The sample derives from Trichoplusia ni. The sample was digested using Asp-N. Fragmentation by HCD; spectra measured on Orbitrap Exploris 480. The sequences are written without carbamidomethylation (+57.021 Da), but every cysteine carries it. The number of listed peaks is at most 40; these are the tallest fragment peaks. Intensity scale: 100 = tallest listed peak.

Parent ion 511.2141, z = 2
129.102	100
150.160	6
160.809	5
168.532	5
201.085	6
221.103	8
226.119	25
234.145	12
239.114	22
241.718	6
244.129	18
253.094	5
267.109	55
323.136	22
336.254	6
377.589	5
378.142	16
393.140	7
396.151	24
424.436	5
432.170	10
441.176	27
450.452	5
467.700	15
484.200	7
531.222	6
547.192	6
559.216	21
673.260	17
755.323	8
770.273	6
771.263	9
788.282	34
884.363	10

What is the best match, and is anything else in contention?
HEEYNDKS (secure, 99%)

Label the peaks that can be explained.
234.145 → y2
755.323 → y6
884.363 → y7
267.109 → b2
396.151 → b3
559.216 → b4
673.260 → b5
788.282 → b6
378.142 → b3-H2O
770.273 → b6-H2O
771.263 → b6-NH3
239.114 → a2
531.222 → a4
244.129 → internal-DK
393.140 → internal-YND

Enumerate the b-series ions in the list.
b2, b3, b4, b5 and b6.

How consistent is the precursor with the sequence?
Using the theoretical m/z of 511.2147, one obtains an error of -1.2 ppm.

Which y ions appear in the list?
y2, y6 and y7.

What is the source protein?
La-related protein 1-like (LOC113508673, A0A7E5X2W4), residues 744 to 751.